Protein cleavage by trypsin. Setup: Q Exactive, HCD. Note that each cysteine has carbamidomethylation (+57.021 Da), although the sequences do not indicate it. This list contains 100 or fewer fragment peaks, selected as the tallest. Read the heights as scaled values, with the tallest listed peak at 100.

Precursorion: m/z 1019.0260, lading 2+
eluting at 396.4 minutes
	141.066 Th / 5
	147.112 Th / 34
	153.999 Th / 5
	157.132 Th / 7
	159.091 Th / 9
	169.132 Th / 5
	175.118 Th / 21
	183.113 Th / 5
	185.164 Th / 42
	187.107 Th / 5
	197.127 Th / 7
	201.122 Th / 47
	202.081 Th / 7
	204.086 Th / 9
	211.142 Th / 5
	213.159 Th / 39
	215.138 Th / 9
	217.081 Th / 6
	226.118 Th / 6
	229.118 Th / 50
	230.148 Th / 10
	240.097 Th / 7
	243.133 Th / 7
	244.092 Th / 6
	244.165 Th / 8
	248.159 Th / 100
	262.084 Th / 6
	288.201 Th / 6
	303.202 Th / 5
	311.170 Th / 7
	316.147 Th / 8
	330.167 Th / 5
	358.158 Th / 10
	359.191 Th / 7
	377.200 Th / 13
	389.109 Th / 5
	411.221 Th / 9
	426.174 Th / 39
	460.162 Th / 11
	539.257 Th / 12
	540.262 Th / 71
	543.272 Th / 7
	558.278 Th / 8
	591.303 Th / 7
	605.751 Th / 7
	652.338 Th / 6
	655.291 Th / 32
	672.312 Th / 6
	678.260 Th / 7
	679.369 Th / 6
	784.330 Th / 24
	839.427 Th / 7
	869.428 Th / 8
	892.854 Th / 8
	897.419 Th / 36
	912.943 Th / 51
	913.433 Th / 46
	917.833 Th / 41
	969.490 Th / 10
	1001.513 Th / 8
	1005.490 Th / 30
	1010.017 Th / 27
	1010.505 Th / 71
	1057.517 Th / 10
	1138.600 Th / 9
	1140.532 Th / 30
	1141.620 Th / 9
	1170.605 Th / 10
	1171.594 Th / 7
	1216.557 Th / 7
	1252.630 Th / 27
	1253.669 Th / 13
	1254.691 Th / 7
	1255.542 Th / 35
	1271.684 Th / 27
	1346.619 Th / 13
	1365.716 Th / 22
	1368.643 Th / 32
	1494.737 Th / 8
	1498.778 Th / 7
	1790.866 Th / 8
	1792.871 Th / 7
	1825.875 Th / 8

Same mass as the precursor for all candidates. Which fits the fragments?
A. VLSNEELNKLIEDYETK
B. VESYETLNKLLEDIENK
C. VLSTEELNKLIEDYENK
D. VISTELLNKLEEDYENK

Answer: A
Matches among the b and y ions: 17 for A, 4 for B, 5 for C and 5 for D.

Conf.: 99%
Peak annotations: 147.112 -> y1 | 183.113 -> internal LS-18 | 185.164 -> a2 | 201.122 -> internal LS | 202.081 -> internal SN | 213.159 -> b2 | 215.138 -> internal EL-28 | 230.148 -> y2-18 | 243.133 -> internal EL | 244.092 -> internal NE | 248.159 -> y2 | 358.158 -> internal IED | 359.191 -> y3-18 | 377.200 -> y3 | 460.162 -> internal SNEE | 540.262 -> y4 | 543.272 -> b5 | 655.291 -> y5 | 672.312 -> b6 | 784.330 -> y6 | 869.428 -> y14^2 | 897.419 -> y7 | 912.943 -> y15^2 | 969.490 -> y16^2 | 1010.017 -> precursor-18^2 | 1010.505 -> y8 | 1138.600 -> y9 | 1252.630 -> y10 | 1365.716 -> y11 | 1494.737 -> y12